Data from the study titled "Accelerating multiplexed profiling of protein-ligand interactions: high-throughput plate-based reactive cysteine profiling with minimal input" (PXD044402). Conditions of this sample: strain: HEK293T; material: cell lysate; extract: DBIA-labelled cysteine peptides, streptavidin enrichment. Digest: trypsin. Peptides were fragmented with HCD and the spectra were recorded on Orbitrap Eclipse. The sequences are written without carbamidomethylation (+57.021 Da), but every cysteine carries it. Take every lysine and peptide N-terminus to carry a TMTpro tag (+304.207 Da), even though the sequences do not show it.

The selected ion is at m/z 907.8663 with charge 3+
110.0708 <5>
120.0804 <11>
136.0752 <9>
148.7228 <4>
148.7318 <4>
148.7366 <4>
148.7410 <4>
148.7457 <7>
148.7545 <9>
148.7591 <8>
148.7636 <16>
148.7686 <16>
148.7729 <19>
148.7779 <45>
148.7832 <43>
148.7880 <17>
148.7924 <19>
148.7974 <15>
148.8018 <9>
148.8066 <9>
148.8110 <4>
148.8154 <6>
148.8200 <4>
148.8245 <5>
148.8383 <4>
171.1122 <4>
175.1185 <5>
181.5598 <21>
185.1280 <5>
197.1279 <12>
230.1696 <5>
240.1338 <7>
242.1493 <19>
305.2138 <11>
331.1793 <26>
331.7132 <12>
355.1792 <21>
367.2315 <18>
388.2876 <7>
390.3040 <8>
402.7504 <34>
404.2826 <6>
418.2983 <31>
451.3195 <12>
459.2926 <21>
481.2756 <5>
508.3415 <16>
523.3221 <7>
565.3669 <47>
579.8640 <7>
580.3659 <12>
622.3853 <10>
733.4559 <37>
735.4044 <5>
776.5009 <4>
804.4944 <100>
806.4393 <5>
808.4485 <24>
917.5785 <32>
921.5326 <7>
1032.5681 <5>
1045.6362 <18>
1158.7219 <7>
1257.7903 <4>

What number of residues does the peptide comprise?
It has 21 residues.

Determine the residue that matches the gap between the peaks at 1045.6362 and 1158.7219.
Here the gap is 113.0857, a match for leucine or isoleucine (L/I) with its residue mass of 113.0841.

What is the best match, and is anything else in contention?
IFPAALQLVASGTVQLGENGK
Estimated probability: 99%
Other possibilities: none

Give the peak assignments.
451.3195: y1
508.3415: y2
622.3853: y3
808.4485: y5
921.5326: y6
418.2983: b1
565.3669: b2
733.4559: b4
804.4944: b5
917.5785: b6
1045.6362: b7
1158.7219: b8
1257.7903: b9
1032.5681: y7-NH3
390.3040: a1
776.5009: a5
240.1338: int PAA
481.2756: int PAALQ
120.0804: imm F
305.2138: tag ion

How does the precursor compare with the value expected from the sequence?
With a calculated m/z of 907.8647, the error comes to +1.8 ppm.

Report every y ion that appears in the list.
y1, y2, y3, y5 and y6.